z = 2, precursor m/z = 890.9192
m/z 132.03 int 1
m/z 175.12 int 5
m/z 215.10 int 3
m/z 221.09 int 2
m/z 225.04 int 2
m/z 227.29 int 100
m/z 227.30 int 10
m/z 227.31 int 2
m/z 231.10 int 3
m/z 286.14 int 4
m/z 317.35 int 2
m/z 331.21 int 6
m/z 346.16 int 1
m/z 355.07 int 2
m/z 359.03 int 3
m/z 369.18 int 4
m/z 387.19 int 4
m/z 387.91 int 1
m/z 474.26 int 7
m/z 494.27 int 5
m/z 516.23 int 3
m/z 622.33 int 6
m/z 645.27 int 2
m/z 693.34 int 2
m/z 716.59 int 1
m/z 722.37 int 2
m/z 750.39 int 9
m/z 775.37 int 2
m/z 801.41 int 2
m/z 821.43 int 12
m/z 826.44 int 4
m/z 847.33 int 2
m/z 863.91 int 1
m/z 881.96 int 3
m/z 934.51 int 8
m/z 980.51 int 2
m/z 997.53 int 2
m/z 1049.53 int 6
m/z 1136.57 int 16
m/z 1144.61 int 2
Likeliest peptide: VDATEESDLAQQYGVR
Estimated confidence: 99%
Mods: none; Molecular formula: C74H117N21O30; Theoretical neutral mass: 1779.8275 Da; Bonds covered: 13 of 15; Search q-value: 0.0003; Protein match: Protein disulfide-isomerase (P4HB, P07237); Order not shown by the fragments: V1-D2, G14-V15
Assignments:
175.12  y1
331.21  y3
494.27  y4
622.33  y5
750.39  y6
821.43  y7
934.51  y8
1049.53  y9
1136.57  y10
215.10  b2
286.14  b3
387.19  b4
516.23  b5
645.27  b6
847.33  b8
369.18  b4-H2O

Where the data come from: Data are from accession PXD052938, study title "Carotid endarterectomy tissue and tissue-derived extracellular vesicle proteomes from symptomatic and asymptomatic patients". The analysed material came from Homo sapiens. Proteins were digested with trypsin. Setup: Orbitrap Exploris 480, HCD.